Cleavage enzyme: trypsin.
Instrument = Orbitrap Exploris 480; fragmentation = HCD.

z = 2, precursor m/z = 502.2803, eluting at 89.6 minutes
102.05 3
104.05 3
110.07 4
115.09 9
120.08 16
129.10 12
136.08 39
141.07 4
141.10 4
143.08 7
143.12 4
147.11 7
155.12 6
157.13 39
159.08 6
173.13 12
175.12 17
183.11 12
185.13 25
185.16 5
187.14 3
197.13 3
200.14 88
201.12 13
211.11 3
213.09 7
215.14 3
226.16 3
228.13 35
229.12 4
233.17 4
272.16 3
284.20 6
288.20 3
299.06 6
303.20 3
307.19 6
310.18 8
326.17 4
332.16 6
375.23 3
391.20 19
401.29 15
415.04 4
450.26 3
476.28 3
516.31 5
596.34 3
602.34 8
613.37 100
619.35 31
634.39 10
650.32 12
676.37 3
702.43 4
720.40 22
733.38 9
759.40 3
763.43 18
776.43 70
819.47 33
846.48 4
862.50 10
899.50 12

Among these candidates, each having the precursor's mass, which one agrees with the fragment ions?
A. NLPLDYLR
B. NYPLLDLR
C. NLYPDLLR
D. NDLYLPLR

C fits best. b and y ions with a match: 4 for A, 3 for B, 9 for C and 2 for D.

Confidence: 99%
Assigned peaks: y1 175.12, y2 288.20, y3 401.29, y4 516.31, y5 613.37, y5(2+) 307.19, y6 776.43, b2 228.13, b3 391.20, y5-NH3 596.34, y6-NH3 759.40, b2-NH3 211.11, a2 200.14, DL-CO internal 201.12, PD internal 213.09, DL internal 229.12, PDL internal 326.17, imm Y 136.08
Likely also present: AAVEALFGVK, 2+, precursor 502.79. Ions: b2 143.08, y1 147.11, y3 303.20, y6 634.39, y7 763.43, y8 862.50